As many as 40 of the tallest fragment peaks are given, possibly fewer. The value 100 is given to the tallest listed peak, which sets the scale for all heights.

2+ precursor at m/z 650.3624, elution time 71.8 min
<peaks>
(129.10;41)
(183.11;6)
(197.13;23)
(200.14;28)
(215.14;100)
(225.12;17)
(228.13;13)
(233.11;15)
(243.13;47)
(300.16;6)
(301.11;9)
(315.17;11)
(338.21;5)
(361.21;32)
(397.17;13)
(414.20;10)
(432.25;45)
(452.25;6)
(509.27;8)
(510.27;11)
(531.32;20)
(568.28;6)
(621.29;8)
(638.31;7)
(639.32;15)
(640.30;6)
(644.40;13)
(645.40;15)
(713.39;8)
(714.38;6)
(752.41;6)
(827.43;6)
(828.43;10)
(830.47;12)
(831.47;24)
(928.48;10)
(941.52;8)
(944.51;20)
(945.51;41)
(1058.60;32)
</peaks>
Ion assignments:
| m/z | ion |
|---|---|
| 233.11 | y2 +DV |
| 361.21 | y3 +K |
| 432.25 | y4 +A |
| 531.32 | y5 +V |
| 644.40 | y6 +L |
| 830.47 | y8 +GE |
| 944.51 | y9 +N |
| 243.13 | b2 +EL |
| 225.12 | b2-H2O |
| 338.21 | b3-H2O |
| 452.25 | b4-H2O |
| 509.27 | b5-H2O |
| 638.31 | b6-H2O |
| 215.14 | a2 |
| 200.14 | internal AK |
| 228.13 | internal LN |
| 300.16 | internal GEL |
| 301.11 | internal NGE |
| 315.17 | internal AKD |
| 414.20 | internal LNGE |
Suggested sequence: ELLNGELVAKDV [0.99]
Mods: none
Molecular formula: C57H98N14O20
Calculated monoisotopic mass: 1298.7082 Da
Precursor mass error: +1.6 ppm
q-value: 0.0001
Measured neutral mass: 1298.710 Da
Residues whose order the peaks leave open: E1-L2, G5-E6, D11-V12

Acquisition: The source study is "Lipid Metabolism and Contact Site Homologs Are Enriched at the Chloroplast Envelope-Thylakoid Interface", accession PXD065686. The sample under study is from Lathyrus oleraceus. The sample: material: chloroplast membrane fraction; extract: sucrose gradient membrane fraction, in-gel tryptic digest. The protein sample was treated with trypsin for digestion. Data acquired on Orbitrap Eclipse.